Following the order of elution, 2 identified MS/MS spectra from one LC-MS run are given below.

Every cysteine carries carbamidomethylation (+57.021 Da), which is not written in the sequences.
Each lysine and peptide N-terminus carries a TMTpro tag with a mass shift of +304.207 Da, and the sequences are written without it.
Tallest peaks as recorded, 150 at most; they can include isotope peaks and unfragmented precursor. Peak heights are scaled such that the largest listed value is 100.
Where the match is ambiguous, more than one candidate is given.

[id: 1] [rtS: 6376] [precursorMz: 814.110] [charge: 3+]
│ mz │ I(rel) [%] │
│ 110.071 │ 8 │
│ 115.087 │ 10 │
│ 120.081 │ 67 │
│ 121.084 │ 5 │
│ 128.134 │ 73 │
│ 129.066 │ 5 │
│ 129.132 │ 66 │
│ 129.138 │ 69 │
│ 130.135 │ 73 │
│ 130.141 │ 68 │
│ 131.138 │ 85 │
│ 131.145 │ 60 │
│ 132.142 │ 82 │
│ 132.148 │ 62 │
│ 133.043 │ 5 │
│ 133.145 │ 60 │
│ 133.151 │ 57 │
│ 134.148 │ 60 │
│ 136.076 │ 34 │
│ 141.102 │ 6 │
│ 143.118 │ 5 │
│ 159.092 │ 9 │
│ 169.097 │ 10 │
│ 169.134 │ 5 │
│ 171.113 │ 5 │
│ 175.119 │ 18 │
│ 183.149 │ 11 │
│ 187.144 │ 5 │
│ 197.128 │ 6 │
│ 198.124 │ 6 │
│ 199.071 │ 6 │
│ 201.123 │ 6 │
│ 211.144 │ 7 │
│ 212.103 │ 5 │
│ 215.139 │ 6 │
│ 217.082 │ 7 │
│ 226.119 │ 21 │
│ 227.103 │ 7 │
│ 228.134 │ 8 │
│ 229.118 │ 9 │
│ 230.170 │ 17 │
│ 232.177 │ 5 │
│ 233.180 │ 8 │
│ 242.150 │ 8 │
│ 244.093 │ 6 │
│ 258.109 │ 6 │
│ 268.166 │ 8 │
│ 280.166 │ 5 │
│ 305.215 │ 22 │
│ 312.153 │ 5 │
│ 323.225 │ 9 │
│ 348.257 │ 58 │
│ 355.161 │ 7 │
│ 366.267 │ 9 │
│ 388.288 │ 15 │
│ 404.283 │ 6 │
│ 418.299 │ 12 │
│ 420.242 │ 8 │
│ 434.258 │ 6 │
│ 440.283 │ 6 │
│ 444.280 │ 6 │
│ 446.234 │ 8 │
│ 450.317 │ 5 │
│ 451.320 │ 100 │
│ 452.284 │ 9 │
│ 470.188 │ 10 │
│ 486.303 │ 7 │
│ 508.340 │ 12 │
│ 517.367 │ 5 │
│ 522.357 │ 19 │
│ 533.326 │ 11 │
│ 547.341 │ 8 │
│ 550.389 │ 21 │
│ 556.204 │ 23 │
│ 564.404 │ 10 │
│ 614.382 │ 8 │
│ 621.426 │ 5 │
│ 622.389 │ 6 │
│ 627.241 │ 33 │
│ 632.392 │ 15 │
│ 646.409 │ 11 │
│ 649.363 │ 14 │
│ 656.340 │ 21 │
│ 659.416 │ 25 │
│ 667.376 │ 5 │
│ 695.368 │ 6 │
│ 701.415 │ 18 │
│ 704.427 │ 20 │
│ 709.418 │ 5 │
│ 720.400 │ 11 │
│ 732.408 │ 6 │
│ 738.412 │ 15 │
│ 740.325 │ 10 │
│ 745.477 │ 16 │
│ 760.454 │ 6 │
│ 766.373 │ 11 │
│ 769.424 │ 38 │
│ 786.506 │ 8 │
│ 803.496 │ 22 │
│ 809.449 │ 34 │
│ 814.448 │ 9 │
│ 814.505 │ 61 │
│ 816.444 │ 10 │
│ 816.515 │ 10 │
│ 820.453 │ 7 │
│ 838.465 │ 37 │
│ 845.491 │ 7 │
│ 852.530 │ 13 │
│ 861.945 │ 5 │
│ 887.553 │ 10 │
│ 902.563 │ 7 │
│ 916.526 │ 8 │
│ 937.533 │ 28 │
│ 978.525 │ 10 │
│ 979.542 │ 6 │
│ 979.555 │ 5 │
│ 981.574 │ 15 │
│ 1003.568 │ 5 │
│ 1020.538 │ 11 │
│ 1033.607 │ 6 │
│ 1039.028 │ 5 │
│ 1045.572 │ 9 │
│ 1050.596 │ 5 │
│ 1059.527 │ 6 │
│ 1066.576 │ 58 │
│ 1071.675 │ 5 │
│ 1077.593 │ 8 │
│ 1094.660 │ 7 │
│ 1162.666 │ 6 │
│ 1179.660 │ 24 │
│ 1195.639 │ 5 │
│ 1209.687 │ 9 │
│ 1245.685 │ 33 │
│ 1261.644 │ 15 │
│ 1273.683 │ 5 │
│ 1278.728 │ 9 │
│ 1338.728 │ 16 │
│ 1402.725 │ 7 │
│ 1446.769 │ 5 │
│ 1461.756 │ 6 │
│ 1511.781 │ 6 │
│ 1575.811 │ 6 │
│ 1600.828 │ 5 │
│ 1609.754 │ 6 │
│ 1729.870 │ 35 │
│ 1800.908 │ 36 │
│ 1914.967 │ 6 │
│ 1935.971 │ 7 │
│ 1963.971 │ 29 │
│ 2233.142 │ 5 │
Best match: FGM[Oxidation]LPLSEPAVLVSEFLDR, 0.90
Bonds covered: 9 of 18
Precursor neutral mass: 2439.308 Da
Fragment assignments:
131.138: reporter ion
132.142: reporter ion
128.134: reporter ion
130.135: reporter ion
129.138: reporter ion
130.141: reporter ion
120.081: immonium F
129.132: reporter ion
132.148: reporter ion
131.145: reporter ion
133.145: reporter ion
134.148: reporter ion
133.151: reporter ion
769.424: b(4)
1245.685: y(11)
305.215: cleaved tag
656.340: b(3)
175.119: y(1)
766.373: y(6)
978.525: y(8)
452.284: b(1)
1077.593: y(9)
1461.756: y(13)
121.084: immonium F M+1
1195.639: b(8)
979.555: b(6)

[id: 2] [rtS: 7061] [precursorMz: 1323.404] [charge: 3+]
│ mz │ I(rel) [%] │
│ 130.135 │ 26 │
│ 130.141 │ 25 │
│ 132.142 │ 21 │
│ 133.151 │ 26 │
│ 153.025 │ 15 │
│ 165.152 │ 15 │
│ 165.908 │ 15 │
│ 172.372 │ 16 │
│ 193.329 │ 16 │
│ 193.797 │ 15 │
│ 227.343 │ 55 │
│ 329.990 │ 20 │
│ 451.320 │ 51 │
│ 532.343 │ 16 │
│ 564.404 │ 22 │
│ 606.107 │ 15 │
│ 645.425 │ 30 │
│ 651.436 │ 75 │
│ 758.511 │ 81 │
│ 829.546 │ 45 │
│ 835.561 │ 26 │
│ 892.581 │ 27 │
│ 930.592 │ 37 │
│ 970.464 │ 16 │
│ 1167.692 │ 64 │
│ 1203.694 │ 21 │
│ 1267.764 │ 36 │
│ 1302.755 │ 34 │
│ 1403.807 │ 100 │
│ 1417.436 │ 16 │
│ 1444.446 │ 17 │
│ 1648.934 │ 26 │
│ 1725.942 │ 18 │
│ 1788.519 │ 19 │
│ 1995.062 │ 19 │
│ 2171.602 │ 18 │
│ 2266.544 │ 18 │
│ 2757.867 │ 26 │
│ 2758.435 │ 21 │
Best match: NILIATGSEVTPFPGITIDEDTIVSSTGALSLK, 0.90
Bonds covered: 14 of 32
From protein: Dihydrolipoyl dehydrogenase, mitochondrial (Dld, Q6P6R2)
Precursor neutral mass: 3967.190 Da
Fragment assignments:
1403.807: b(11)
758.511: b(4)
651.436: y(3)
1167.692: y(9)
451.320: y(1)
829.546: b(5)
930.592: b(6)
1302.755: b(10)
645.425: b(3)
892.581: y(6)
133.151: reporter ion
835.561: y(5)
130.135: reporter ion
130.141: reporter ion
564.404: y(2)
1203.694: b(9)
132.142: reporter ion
532.343: b(2)

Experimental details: organism=Rattus norvegicus. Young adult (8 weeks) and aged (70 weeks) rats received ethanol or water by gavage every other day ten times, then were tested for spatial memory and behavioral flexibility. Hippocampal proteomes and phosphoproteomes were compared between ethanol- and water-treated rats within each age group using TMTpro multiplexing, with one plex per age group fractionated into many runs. The sample: material: hippocampus; time: aged (70 weeks old at start); tmt mix: ethanol gavage and water gavage rats; fraction: 9. Protease for the digest: trypsin. What were the spectra measured on? Q Exactive HF.